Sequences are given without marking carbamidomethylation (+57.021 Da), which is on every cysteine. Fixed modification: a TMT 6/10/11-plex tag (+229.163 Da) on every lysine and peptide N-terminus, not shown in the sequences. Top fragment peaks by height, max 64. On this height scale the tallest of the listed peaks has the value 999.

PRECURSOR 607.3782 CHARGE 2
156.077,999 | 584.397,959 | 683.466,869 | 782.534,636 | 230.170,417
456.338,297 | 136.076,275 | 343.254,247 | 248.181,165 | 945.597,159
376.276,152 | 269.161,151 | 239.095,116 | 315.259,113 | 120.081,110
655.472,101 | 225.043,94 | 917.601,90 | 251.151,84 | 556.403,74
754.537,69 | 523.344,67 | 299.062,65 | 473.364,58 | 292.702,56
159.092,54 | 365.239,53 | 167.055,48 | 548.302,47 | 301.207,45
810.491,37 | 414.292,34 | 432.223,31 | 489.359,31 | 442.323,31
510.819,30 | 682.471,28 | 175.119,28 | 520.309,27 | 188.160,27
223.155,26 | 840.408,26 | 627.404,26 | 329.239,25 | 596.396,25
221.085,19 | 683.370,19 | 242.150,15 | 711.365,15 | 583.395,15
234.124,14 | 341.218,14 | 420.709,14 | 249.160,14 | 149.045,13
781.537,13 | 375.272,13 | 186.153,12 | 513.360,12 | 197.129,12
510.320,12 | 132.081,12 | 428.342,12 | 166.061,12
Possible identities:
1. LLQVVYLH (confident, 99%)
Theoretical neutral mass: 1212.7433 Da; Share of listed intensity explained: 76%; Bonds covered: 7 of 7; Protein match: Biglycan (BGN, P21810); Precursor neutral mass: 1212.742 Da; Order not shown by the fragments: none
What each peak is:
156.077: y1 +H
269.161: y2 +L
432.223: y3 +Y
343.254: b1 +L
456.338: b2 +L
584.397: b3 +Q
683.466: b4 +V
782.534: b5 +V
945.597: b6 +Y
251.151: y2-H2O
315.259: a1
428.342: a2
556.403: a3
655.472: a4
754.537: a5
917.601: a6
242.150: internal LQ
341.218: internal LQV
136.076: Y immonium
230.170: whole tag

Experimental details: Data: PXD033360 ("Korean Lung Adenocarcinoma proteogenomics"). The sample material stems from Homo sapiens. Protease used: trypsin. Instrument and fragmentation method: Q Exactive, HCD.